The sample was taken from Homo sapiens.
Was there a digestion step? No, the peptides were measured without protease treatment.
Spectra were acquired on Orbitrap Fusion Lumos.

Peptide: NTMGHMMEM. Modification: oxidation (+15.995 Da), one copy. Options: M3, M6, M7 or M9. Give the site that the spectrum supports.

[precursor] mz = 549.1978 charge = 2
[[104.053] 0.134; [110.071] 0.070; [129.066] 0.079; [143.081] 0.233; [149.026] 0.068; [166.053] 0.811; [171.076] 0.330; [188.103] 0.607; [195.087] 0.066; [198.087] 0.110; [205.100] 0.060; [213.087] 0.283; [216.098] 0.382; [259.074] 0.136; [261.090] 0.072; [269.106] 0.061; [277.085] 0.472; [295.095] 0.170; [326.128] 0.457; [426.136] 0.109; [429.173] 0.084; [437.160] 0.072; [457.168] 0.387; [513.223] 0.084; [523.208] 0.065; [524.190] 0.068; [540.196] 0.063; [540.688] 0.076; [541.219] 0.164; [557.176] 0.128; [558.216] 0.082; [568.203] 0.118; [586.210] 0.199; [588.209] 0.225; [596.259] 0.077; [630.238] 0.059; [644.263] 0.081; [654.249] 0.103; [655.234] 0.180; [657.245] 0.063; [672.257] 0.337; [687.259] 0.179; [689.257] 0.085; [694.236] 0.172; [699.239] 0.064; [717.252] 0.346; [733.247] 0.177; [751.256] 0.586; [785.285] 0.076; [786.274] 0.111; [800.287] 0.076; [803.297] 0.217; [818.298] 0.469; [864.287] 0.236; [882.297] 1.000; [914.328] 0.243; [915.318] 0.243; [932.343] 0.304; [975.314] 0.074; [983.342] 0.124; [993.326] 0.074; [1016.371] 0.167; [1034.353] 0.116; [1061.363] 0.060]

The site is M9, and the peptide is written NTMGHMMEM(ox). Ion evidence (y1 at 166.053, b7 at 803.297 and b8 at 932.343) fits M9, not M7. For y1 at 166.053, b6 at 672.257 and b8 at 932.343, M9 gives a match and placement on M6 gives none. Agreement with y1 at 166.053, b6 at 672.257 and y6 at 751.256 is found for M9 but not for M3.

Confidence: 99%
Explained peaks:
- y1, 166.053
- y2, 295.095
- y3, 426.136
- y4, 557.176
- y5, 694.236
- y6, 751.256
- y7, 882.297
- y8, 983.342
- b2, 216.098
- b5, 541.219
- b6, 672.257
- b7, 803.297
- b8, 932.343
- y2-H2O, 277.085
- y5-CH4SO, 630.238
- y6-CH4SO, 687.259
- y6-H2O, 733.247
- y7-CH4SO, 818.298
- y7-H2O, 864.287
- b2-H2O, 198.087
- b5-H2O, 523.208
- b5-NH3, 524.190
- b6-H2O, 654.249
- b6-NH3, 655.234
- b7-H2O, 785.285
- b7-NH3, 786.274
- b8-H2O, 914.328
- b8-NH3, 915.318
- a2, 188.103
- a5, 513.223
- a6, 644.263
- p-H2O^2+, 540.196
- p-NH3^2+, 540.688
- int. GH, 195.087
- int. ME, 261.090
- int. HM, 269.106
- int. MGH, 326.128
- int. MGHM, 457.168
- immonium M, 104.053
- immonium H, 110.071